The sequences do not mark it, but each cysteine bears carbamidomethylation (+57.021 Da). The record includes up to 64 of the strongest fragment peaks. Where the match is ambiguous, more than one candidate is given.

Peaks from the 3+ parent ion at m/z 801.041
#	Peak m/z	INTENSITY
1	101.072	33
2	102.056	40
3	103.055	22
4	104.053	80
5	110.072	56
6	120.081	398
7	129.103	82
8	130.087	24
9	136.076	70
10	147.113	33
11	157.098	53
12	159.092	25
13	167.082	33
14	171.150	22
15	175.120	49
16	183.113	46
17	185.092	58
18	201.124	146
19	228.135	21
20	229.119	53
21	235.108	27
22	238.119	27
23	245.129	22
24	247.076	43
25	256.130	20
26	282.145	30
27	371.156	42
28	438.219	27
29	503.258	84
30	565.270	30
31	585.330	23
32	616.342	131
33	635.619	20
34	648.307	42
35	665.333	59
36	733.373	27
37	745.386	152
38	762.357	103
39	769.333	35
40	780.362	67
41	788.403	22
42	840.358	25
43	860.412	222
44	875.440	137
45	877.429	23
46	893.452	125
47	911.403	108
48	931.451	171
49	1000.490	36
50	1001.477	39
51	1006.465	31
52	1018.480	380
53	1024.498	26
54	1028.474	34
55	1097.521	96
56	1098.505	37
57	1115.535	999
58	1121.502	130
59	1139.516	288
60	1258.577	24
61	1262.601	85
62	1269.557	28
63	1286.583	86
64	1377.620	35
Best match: EVAAGHTNIMDFPSADEIRVND
Chance of being right: 99%
Molecular formula: C101H157N29O37S
Theoretical neutral mass: 2400.1016 Da
Matched intensity: 83%
Backbone bonds with an ion: 13 of 21
Species: Trypanosoma brucei
Neutral mass: 2400.101 Da
Annotated peaks:
y4	503.26
y5	616.34
y6	745.39
y7	860.41
y8	931.45
y9	1018.48
y10	1115.54
y11	1262.60
y12	1377.62
b2	229.12
b6	565.27
b8	780.36
b9	893.45
b10	1024.50
b11	1139.52
b12	1286.58
y10-H2O	1097.52
y10-NH3	1098.51
b3-H2O	282.15
b7-H2O	648.31
b8-H2O	762.36
b9-H2O	875.44
b9-H2O²⁺	438.22
b11-H2O	1121.50
b12-NH3	1269.56
a1	102.06
a2	201.12
int PS-CO	157.10
int PS-H2O	167.08
int PS	185.09
int NI	228.14
int PSA-H2O	238.12
int FP	245.13
int MD	247.08
int PSA	256.13
int PSAD	371.16
immonium M	104.05
immonium H	110.07
immonium F	120.08

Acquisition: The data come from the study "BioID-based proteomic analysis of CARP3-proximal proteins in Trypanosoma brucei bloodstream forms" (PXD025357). The sample was prepared from Trypanosoma brucei. Digest: trypsin. Spectra from Q Exactive. Fragment peaks have been charge-reduced to 1+ wherever their charge could be determined.